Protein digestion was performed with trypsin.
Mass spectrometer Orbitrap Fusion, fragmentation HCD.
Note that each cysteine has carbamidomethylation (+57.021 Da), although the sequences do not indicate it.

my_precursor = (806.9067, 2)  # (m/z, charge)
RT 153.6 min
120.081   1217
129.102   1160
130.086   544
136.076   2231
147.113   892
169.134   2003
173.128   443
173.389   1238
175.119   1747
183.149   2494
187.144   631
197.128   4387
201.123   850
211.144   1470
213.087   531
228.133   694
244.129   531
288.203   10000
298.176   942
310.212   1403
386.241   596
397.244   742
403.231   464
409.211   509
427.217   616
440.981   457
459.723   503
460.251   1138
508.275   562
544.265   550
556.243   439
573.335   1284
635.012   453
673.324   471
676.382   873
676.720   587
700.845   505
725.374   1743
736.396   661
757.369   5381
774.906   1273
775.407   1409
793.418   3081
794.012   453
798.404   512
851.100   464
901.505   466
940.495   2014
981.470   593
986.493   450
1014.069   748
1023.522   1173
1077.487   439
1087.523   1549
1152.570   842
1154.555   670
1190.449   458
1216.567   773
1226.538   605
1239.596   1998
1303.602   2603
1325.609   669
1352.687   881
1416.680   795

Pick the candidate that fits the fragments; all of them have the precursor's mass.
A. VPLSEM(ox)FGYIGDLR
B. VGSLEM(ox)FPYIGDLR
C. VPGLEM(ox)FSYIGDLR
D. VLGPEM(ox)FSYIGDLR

Option A. b and y ions that find a matching peak: 19 for A, 9 for B, 10 for C and 8 for D.

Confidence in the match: secure, 99%
Peak annotations:
imm F	120.081
imm Y	136.076
a2	169.134
int LS-CO	173.128
y1	175.119
int PL-CO	183.149
b2	197.128
int LS	201.123
int PL	211.144
y2	288.203
int PLS	298.176
b3	310.212
b4	397.244
y3	403.231
int PLSE	427.217
y4	460.251
b5-H2O	508.275
y9^2+	544.265
y5	573.335
b6	673.324
y13-CH4SO^2+	725.374
y6	736.396
y13^2+	757.369
prec-CH4SO^2+	774.906
y7-H2O	775.407
y7	793.418
y8	940.495
y9-CH4SO	1023.522
y9	1087.523
y10-CH4SO	1152.570
y10	1216.567
y11-CH4SO	1239.596
y11	1303.602
b12	1325.609
y12-CH4SO	1352.687
y12	1416.680